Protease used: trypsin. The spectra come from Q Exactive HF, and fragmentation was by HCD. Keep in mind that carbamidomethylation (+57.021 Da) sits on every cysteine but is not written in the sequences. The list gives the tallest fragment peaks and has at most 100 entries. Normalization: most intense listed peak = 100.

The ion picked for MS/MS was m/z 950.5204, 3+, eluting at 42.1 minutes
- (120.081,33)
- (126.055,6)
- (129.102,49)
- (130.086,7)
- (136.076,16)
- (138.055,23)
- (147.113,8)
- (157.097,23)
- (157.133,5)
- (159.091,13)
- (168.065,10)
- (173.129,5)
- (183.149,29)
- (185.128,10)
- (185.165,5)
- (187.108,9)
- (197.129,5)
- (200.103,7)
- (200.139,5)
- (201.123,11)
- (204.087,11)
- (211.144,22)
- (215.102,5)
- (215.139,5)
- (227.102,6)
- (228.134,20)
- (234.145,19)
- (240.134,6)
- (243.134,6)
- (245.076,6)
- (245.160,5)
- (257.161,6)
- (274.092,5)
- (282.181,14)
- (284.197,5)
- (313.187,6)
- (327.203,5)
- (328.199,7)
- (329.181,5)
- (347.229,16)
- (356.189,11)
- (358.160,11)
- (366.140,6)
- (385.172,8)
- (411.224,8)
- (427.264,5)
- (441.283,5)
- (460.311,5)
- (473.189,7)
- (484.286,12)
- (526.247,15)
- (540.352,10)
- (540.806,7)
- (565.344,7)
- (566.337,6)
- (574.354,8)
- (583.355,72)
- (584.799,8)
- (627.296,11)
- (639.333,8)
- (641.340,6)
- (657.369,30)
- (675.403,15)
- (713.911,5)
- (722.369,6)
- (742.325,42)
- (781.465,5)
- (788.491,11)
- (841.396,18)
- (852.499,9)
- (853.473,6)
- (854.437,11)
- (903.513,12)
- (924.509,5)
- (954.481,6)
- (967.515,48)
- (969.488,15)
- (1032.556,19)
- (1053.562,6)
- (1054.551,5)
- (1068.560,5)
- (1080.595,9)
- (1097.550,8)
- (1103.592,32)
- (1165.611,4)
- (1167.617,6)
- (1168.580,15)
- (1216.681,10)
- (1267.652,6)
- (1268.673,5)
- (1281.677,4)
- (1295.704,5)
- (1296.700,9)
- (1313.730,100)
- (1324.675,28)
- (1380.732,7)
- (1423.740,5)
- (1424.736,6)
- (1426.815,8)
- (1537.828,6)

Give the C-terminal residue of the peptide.
Lysine (K).

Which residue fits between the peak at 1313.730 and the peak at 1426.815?
Spacing 113.085 -> leucine or isoleucine (L/I), residue mass 113.084.

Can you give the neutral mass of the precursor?
By the relation M = (m/z − 1.00728) × 3, M is 2848.539 Da.

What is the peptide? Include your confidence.
1. [Carbamyl]-LAQKVPTADLEDVLPLAEDITNILSK (85%)

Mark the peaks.
129.102 a1 | 130.086 y1-NH3 | 147.113 y1 | 157.097 b1 | 157.133 internal-LA-CO | 173.129 internal-LS-CO | 183.149 internal-LP-CO | 185.128 internal-LA | 187.108 internal-DV-CO | 197.129 internal-VP | 200.103 internal-AQ | 200.139 a2 | 201.123 internal-LS | 211.144 internal-LP | 215.102 internal-DV | 215.139 internal-IT | 228.134 b2 | 234.145 y2 | 243.134 internal-LE | 245.076 internal-ED | 257.161 internal-QK | 282.181 internal-PLA | 328.199 a3 | 329.181 internal-ITN | 347.229 y3 | 356.189 b3 | 358.160 internal-DLE | 385.172 internal-PTAD | 411.224 internal-PLAE | 427.264 internal-AQKV | 460.311 y4 | 473.189 internal-DLED | 484.286 b4 | 526.247 internal-PLAED | 540.806 b10²⁺ | 565.344 b5-H2O | 574.354 y5 | 583.355 b5 | 627.296 internal-PTADLE | 639.333 internal-PLAEDI | 657.369 y12²⁺ | 675.403 y6 | 713.911 y13²⁺ | 788.491 y7 | 852.499 b8 | 903.513 y8 | 967.515 b9 | 1032.556 y9 | 1080.595 b10 | 1103.592 y10 | 1216.681 y11 | 1296.700 y12-NH3 | 1313.730 y12 | 1324.675 b12 | 1423.740 b13 | 1424.736 b13 M+1 | 1426.815 y13

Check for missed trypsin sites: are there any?
Uncut after K4; total 1.

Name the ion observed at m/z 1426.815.
Ion y13 is the peak at m/z 1426.815: the last 13 residues (LPLAEDITNILSK), charge 1+.

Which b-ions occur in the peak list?
b1, b2, b3, b4, b5, b8, b9, b10, b12 and b13.